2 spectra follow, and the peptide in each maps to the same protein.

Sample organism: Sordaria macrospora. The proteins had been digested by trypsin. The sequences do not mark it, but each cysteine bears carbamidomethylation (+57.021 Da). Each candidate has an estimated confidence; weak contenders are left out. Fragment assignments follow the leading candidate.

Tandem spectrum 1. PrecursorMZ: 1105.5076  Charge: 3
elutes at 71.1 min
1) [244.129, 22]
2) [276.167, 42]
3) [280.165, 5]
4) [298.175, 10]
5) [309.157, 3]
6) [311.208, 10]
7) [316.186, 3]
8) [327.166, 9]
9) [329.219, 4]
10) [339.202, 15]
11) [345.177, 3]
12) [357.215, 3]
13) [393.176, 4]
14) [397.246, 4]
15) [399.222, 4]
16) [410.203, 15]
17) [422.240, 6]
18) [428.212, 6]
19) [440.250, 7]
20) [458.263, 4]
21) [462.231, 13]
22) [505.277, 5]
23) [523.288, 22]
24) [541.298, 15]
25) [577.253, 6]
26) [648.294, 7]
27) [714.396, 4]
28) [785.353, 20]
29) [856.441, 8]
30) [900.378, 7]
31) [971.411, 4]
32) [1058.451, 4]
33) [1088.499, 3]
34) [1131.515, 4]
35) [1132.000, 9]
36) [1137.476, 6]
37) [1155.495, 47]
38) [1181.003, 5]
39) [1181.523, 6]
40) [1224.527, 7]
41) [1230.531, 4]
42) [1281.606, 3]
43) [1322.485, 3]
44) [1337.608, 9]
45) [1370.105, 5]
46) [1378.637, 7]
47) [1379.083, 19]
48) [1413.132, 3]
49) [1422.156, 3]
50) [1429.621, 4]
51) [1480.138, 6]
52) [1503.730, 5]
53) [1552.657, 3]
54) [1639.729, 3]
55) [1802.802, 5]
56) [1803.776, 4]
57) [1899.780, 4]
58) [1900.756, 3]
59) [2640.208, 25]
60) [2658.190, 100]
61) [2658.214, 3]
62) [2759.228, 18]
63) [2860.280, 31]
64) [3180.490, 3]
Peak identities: {"1155.495": "y(11)", "276.167": "y(2)", "2860.280": "y(28)-H3PO4", "244.129": "b(3)", "785.353": "y(7)", "2759.228": "y(27)-H3PO4", "541.298": "b(6)-H2O", "339.202": "b(4)-H2O", "462.231": "y(4)", "298.175": "internal-PSL", "1337.608": "y(13)-H3PO4", "1224.527": "y(12)-H3PO4", "900.378": "y(8)", "648.294": "y(6)", "440.250": "b(5)-H2O", "1137.476": "y(11)-H2O", "577.253": "y(5)", "280.165": "internal-PSL-H2O", "1802.802": "y(17)-H3PO4", "1370.105": "y(26)-NH3++", "458.263": "b(5)", "329.219": "a(4)", "397.246": "internal-PSLV", "393.176": "y(7)++", "1131.515": "y(22)-H3PO4++", "1058.451": "y(10)", "971.411": "y(9)", "399.222": "internal-TPSL", "357.215": "b(4)", "2658.214": "y(26)-H3PO4", "1639.729": "y(16)-H3PO4", "1900.756": "y(17)", "316.186": "internal-TIT", "1322.485": "y(12)", "345.177": "internal-SSGL"}
Sequence: AATITTPSLVSSGLDYSSQLS(+79.97)PSADHADADTR
Estimated confidence: 99%

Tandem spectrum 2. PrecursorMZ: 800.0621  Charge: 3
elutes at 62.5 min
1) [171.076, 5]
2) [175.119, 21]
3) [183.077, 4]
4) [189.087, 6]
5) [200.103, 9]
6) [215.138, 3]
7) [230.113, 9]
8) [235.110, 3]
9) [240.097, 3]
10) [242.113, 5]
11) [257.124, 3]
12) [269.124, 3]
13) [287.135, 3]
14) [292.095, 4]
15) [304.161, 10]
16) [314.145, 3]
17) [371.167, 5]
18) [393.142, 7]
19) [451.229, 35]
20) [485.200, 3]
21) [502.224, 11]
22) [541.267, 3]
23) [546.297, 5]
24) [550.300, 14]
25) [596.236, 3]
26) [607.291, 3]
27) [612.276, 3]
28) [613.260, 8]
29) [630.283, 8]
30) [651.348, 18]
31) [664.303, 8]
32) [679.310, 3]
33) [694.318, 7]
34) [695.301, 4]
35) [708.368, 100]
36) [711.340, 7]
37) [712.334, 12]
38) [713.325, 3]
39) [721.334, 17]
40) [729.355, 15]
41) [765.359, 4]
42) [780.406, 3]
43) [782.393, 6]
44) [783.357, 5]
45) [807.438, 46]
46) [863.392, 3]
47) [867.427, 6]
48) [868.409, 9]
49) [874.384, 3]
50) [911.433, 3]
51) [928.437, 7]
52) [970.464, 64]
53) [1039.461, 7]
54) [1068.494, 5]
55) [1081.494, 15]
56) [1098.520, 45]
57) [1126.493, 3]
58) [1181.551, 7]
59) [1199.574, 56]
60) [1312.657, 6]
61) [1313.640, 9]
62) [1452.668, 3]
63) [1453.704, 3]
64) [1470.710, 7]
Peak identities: {"708.368": "y(6)", "970.464": "y(8)", "1199.574": "y(10)", "807.438": "y(7)", "1098.520": "y(9)", "451.229": "y(3)", "175.119": "y(1)", "651.348": "y(5)", "729.355": "b(7)", "1081.494": "y(9)-NH3", "550.300": "y(4)", "502.224": "b(5)", "304.161": "y(2)", "230.113": "internal-TQ", "200.103": "internal-AQ", "613.260": "b(6)-NH3", "630.283": "b(6)", "1470.710": "y(13)", "393.142": "internal-TQM(+31.99)", "711.340": "b(7)-H2O", "928.437": "b(9)", "1181.551": "y(10)-H2O", "1312.657": "y(11)", "189.087": "b(2)", "1068.494": "b(11)-H2O", "783.357": "b(8)-NH3", "371.167": "internal-NQQ", "171.076": "b(2)-H2O", "242.113": "b(3)-H2O", "292.095": "internal-QM(+31.99)", "1453.704": "y(13)-NH3", "485.200": "b(5)-NH3", "287.135": "y(2)-NH3", "257.124": "internal-QQ", "612.276": "b(6)-H2O", "215.138": "internal-TL", "314.145": "internal-ANQ"}
Sequence: STANQQVAQGTLTQM(+31.99)VGTVFER
Estimated confidence: 90%

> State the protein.
SEC7 domain-containing protein (SMACR_09048, A0A8S8ZE57).